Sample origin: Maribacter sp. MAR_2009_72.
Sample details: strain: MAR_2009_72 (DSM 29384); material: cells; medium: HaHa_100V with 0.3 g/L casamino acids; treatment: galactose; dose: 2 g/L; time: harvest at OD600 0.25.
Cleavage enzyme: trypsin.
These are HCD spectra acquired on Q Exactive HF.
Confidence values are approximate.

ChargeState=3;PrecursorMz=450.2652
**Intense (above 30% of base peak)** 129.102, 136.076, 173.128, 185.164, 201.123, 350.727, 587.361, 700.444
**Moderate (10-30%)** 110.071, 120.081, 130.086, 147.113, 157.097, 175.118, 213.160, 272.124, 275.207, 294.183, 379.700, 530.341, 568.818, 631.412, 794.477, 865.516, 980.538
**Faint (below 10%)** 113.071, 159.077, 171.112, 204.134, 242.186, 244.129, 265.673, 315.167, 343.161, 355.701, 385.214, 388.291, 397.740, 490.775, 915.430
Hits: {"VIGVDAYGSVLKK": "confident, 99%"}
Modified residues: none | Molecular formula: C62H105N15O18 | Calculated mass: 1347.7762 Da | Error: -1.8 ppm | Bonds covered: 8 of 12 | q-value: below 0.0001 | Precursor neutral mass: 1347.774 Da | Order not fixed by the main ion series: V1-I2, G3-V4, G8-V10
Peak annotations: {"129.10": "y1-H2O", "185.16": "a2", "136.08": "immonium Y", "631.41": "y6", "980.54": "y9", "794.48": "y7", "272.12": "int GVD", "147.11": "y1", "568.82": "y11^2", "213.16": "b2", "865.52": "y8", "275.21": "y2", "130.09": "y1-NH3", "343.16": "int GVDA", "490.78": "y9^2", "388.29": "y3", "242.19": "a3", "244.13": "int GSV", "397.74": "y7^2"}